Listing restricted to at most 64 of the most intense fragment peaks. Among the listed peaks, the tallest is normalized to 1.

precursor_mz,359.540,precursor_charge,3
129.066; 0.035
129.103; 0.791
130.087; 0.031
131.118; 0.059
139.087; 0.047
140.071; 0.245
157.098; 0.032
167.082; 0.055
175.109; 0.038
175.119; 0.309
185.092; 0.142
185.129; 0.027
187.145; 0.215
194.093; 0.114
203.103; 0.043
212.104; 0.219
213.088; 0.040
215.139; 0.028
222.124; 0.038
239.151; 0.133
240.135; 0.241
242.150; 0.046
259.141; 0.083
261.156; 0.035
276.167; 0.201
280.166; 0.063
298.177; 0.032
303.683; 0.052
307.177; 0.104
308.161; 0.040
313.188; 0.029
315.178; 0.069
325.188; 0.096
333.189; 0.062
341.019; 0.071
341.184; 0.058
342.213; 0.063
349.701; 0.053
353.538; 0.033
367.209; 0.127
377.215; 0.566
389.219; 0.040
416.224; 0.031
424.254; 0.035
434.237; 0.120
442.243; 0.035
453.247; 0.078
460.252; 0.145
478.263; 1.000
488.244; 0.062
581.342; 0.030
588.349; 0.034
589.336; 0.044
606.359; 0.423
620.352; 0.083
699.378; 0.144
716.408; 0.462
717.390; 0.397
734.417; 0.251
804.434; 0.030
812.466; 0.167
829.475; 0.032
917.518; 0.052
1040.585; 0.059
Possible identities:
1. QTIQKTTTR	99%
Modified residues: none
Monoisotopic mass: 1075.5986 Da
Matched intensity: 59%
Protein match: Keratin, type I cytoskeletal 18 (KRT18, P05783)
Location: 403-411
Taxon: Homo sapiens
Precursor neutral mass: 1075.598 Da
Order not shown by the fragments: Q1-T2
Ions assigned:
m/z 478.263: y_4
m/z 377.215: y_3
m/z 716.408: y_6-H2O
m/z 606.359: y_5
m/z 717.390: y_6-NH3
m/z 175.119: y_1
m/z 734.417: y_6
m/z 212.104: b_2-H2O
m/z 187.145: internal-TI-CO
m/z 276.167: y_2
m/z 460.252: y_4-H2O
m/z 185.092: internal-TT-H2O
m/z 325.188: b_3-H2O
m/z 259.141: y_2-NH3
m/z 453.247: b_4-H2O
m/z 303.683: y_5^2+
m/z 242.150: internal-IQ
m/z 589.336: y_5-NH3
m/z 203.103: internal-TT
m/z 213.088: b_2-NH3
m/z 175.109: internal-TT-CO
m/z 424.254: y_7^2+
m/z 588.349: y_5-H2O
m/z 353.538: prec-H2O^3+
m/z 581.342: b_5-H2O
m/z 215.139: internal-TI

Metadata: The sample is from Homo sapiens. Sample conditions: material: lung tumor tissue; clinical group: non-small cell lung carcinoma; extract: MHC class I immunoprecipitation (W6/32), eluted peptides. Digestion: none; peptides measured without protease treatment. Which instrument? orbitrap.